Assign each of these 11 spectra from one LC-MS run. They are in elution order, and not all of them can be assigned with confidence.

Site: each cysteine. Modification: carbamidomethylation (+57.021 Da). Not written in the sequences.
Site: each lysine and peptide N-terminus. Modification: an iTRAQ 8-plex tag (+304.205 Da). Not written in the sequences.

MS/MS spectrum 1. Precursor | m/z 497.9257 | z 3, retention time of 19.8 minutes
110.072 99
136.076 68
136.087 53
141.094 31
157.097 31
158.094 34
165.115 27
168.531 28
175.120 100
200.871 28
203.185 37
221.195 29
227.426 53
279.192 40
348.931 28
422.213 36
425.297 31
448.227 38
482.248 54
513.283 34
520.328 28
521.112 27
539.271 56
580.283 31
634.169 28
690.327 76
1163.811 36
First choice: no confident match
Measured neutral mass: 1490.755 Da

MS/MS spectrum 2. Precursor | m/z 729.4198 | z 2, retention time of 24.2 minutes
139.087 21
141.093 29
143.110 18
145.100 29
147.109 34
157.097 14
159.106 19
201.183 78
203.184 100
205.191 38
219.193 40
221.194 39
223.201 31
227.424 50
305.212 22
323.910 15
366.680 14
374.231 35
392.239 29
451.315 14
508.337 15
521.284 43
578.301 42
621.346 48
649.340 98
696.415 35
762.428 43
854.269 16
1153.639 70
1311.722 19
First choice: SEGAISTGK
Confidence: fairly confident
Bond coverage: 7 of 8; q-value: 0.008; Measured neutral mass: 1456.825 Da; Order taken from the database: S6-T7
Fragment annotation:
139.087 21 unassigned
141.093 29 unassigned
143.110 18 unassigned
145.100 29 unassigned
147.109 34 unassigned
157.097 14 unassigned
159.106 19 unassigned
201.183 78 unassigned
203.184 100 unassigned
205.191 38 unassigned
219.193 40 unassigned
221.194 39 unassigned
223.201 31 unassigned
227.424 50 unassigned
305.212 22 whole tag
323.910 15 unassigned
366.680 14 unassigned
374.231 35 unassigned
392.239 29 b1
451.315 14 y1
508.337 15 y2
521.284 43 b2
578.301 42 b3
621.346 48 a4
649.340 98 b4
696.415 35 y4
762.428 43 b5
854.269 16 unassigned
1153.639 70 unassigned
1311.722 19 unassigned

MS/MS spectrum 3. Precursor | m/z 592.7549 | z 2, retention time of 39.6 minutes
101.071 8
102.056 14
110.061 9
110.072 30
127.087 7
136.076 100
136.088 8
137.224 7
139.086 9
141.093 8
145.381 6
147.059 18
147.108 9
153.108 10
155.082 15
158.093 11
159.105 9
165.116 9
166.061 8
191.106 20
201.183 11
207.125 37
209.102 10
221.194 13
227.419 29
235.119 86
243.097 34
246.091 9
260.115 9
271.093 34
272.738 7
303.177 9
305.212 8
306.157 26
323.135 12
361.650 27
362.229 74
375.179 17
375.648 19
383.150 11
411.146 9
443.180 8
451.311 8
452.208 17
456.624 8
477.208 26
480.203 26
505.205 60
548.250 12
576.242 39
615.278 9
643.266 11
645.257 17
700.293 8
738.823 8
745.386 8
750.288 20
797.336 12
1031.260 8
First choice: unassigned
Measured neutral mass: 1183.495 Da

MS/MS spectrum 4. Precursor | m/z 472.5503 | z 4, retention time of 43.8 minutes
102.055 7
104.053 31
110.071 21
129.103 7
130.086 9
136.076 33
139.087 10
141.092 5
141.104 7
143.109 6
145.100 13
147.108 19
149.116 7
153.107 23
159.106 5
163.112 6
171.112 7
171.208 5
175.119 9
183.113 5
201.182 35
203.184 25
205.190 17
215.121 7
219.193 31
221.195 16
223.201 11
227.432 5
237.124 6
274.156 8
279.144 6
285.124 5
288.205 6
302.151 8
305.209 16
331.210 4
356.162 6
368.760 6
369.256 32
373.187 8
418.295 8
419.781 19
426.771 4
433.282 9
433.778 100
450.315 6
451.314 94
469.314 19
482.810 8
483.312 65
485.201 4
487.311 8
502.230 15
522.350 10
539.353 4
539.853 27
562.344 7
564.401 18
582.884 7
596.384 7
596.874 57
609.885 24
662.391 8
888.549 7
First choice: KEVLNMLK
Confidence: fairly confident
Bond coverage: 7 of 7; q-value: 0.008; Measured neutral mass: 1886.172 Da; Order taken from the database: none
Fragment annotation:
102.055 7 imm(E)
104.053 31 imm(M)
110.071 21 unassigned
129.103 7 unassigned
130.086 9 unassigned
136.076 33 unassigned
139.087 10 unassigned
141.092 5 unassigned
141.104 7 unassigned
143.109 6 unassigned
145.100 13 unassigned
147.108 19 unassigned
149.116 7 unassigned
153.107 23 unassigned
159.106 5 unassigned
163.112 6 unassigned
171.112 7 unassigned
171.208 5 unassigned
175.119 9 unassigned
183.113 5 unassigned
201.182 35 unassigned
203.184 25 unassigned
205.190 17 unassigned
215.121 7 unassigned
219.193 31 unassigned
221.195 16 unassigned
223.201 11 unassigned
227.432 5 unassigned
237.124 6 unassigned
274.156 8 unassigned
279.144 6 unassigned
285.124 5 unassigned
288.205 6 unassigned
302.151 8 unassigned
305.209 16 whole tag
331.210 4 unassigned
356.162 6 unassigned
368.760 6 unassigned
369.256 32 b1^2
373.187 8 unassigned
418.295 8 unassigned
419.781 19 unassigned
426.771 4 unassigned
433.282 9 unassigned
433.778 100 b2^2
450.315 6 unassigned
451.314 94 y1
469.314 19 unassigned
482.810 8 unassigned
483.312 65 b3^2
485.201 4 unassigned
487.311 8 unassigned
502.230 15 unassigned
522.350 10 unassigned
539.353 4 unassigned
539.853 27 b4^2
562.344 7 unassigned
564.401 18 y2
582.884 7 unassigned
596.384 7 unassigned
596.874 57 b5^2
609.885 24 unassigned
662.391 8 b6^2
888.549 7 unassigned

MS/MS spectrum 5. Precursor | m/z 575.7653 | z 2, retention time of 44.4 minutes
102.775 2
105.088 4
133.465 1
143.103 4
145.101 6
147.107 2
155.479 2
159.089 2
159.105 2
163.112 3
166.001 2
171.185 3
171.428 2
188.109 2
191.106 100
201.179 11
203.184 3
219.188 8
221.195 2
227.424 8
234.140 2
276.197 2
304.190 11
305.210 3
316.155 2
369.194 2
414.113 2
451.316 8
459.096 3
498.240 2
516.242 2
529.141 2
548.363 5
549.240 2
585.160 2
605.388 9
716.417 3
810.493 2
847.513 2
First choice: no confident match
Measured neutral mass: 1149.516 Da

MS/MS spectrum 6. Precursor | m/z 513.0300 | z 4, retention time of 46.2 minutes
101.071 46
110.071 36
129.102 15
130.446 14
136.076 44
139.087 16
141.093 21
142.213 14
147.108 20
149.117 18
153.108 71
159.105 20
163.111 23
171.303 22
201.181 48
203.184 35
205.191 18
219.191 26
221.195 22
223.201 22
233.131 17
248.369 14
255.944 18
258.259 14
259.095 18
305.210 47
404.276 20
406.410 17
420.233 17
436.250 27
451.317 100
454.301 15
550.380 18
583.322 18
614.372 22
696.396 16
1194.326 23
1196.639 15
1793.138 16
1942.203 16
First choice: not identified
Measured neutral mass: 2048.091 Da

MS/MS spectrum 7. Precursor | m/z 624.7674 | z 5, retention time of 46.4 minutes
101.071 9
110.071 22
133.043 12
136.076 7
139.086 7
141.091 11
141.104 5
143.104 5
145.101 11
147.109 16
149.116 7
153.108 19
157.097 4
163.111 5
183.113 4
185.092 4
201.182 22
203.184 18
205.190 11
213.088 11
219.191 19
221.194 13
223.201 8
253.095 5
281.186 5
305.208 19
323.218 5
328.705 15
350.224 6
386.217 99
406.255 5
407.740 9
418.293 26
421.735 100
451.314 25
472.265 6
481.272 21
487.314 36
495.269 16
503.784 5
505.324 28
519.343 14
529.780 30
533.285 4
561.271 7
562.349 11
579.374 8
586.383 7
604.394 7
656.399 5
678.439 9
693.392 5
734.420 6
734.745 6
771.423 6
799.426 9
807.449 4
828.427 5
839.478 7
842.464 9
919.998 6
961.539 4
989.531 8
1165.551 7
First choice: ISVPDLLRPNEDDKLQVQK
Confidence: confident
Bond coverage: 9 of 18; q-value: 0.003; Measured neutral mass: 3118.801 Da; Order taken from the database: P4-L7, P9-K14, L15-Q16
Fragment annotation:
101.071 9 imm(Q)
110.071 22 unassigned
133.043 12 unassigned
136.076 7 unassigned
139.086 7 unassigned
141.091 11 unassigned
141.104 5 unassigned
143.104 5 unassigned
145.101 11 unassigned
147.109 16 unassigned
149.116 7 unassigned
153.108 19 unassigned
157.097 4 unassigned
163.111 5 unassigned
183.113 4 unassigned
185.092 4 unassigned
201.182 22 unassigned
203.184 18 unassigned
205.190 11 unassigned
213.088 11 unassigned
219.191 19 unassigned
221.194 13 unassigned
223.201 8 unassigned
253.095 5 unassigned
281.186 5 unassigned
305.208 19 whole tag
323.218 5 unassigned
328.705 15 unassigned
350.224 6 unassigned
386.217 99 unassigned
406.255 5 unassigned
407.740 9 unassigned
418.293 26 b1
421.735 100 unassigned
451.314 25 y1
472.265 6 unassigned
481.272 21 unassigned
487.314 36 b2-H2O
495.269 16 unassigned
503.784 5 unassigned
505.324 28 b2
519.343 14 unassigned
529.780 30 unassigned
533.285 4 unassigned
561.271 7 unassigned
562.349 11 y2-NH3
579.374 8 y2
586.383 7 b3-H2O
604.394 7 b3
656.399 5 unassigned
678.439 9 y3
693.392 5 y12^3
734.420 6 b14^3
734.745 6 unassigned
771.423 6 unassigned
799.426 9 unassigned
807.449 4 unassigned
828.427 5 unassigned
839.478 7 y16^3
842.464 9 unassigned
919.998 6 unassigned
961.539 4 y11^2
989.531 8 unassigned
1165.551 7 unassigned

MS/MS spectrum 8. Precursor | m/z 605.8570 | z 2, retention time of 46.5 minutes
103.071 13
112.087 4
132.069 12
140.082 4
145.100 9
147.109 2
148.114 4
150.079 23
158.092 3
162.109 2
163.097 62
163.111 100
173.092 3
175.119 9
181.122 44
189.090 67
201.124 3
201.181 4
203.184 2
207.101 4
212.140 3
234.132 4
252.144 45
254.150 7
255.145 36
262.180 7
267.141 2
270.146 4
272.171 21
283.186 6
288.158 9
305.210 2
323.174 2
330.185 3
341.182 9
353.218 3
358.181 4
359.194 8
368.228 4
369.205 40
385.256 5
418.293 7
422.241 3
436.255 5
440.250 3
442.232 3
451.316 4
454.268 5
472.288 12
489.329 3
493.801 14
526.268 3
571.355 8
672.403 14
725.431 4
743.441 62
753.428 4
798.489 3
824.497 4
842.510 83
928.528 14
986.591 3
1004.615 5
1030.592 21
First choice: not identified
Measured neutral mass: 1209.699 Da

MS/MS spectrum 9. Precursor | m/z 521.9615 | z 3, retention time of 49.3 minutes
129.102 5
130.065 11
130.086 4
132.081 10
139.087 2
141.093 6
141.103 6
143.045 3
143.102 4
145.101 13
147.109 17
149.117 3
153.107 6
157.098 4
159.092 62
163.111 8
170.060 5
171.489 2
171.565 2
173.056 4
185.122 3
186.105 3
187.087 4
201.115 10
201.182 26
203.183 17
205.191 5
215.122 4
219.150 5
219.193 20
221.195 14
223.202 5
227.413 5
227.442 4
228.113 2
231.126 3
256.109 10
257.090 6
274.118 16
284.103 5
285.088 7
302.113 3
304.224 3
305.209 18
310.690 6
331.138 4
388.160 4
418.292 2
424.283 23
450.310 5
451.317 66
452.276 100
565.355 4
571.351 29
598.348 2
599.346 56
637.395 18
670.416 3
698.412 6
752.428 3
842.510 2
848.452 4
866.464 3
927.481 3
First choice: not identified
Measured neutral mass: 1562.863 Da

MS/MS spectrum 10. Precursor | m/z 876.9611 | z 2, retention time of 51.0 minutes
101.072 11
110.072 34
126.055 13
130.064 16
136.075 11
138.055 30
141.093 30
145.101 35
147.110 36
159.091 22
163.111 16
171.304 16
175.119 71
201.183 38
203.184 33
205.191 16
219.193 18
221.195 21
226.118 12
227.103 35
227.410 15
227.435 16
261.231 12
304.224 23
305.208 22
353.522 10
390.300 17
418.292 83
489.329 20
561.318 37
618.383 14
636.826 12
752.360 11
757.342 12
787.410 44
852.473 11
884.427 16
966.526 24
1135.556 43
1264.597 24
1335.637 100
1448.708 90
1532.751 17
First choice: IAESFNPEWSLR
Confidence: fairly confident
Bond coverage: 7 of 11; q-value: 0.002; Measured neutral mass: 1751.908 Da; Order taken from the database: S4-F5, P7-E8, W9-L11
Fragment annotation:
101.072 11 unassigned
110.072 34 unassigned
126.055 13 unassigned
130.064 16 unassigned
136.075 11 unassigned
138.055 30 unassigned
141.093 30 unassigned
145.101 35 unassigned
147.110 36 unassigned
159.091 22 imm(W)
163.111 16 unassigned
171.304 16 unassigned
175.119 71 y1
201.183 38 unassigned
203.184 33 unassigned
205.191 16 unassigned
219.193 18 unassigned
221.195 21 unassigned
226.118 12 unassigned
227.103 35 internal-PE
227.410 15 unassigned
227.435 16 unassigned
261.231 12 unassigned
304.224 23 unassigned
305.208 22 unassigned
353.522 10 unassigned
390.300 17 a1
418.292 83 b1
489.329 20 b2
561.318 37 y4
618.383 14 b3
636.826 12 unassigned
752.360 11 unassigned
757.342 12 unassigned
787.410 44 y6
852.473 11 b5
884.427 16 y7-NH3
966.526 24 b6
1135.556 43 y9
1264.597 24 y10
1335.637 100 y11
1448.708 90 b10-NH3
1532.751 17 unassigned

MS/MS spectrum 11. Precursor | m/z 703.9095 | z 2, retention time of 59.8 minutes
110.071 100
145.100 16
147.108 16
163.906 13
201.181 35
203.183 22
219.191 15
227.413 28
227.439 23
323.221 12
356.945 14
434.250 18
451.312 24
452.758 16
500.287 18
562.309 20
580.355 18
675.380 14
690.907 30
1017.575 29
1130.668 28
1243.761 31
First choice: unassigned
Measured neutral mass: 1405.804 Da

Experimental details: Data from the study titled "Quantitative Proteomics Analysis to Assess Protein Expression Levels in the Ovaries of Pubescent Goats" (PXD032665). The sample analysed here came from Capra hircus. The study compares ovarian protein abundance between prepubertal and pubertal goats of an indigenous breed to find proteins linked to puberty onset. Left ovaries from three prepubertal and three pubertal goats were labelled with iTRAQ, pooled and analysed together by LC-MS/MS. Conditions of this sample: strain: Anhui white goat; material: ovary; itraq mix: prepubertal and pubertal ovaries. The protein sample was treated with trypsin for digestion. The instrument was Q Exactive HF.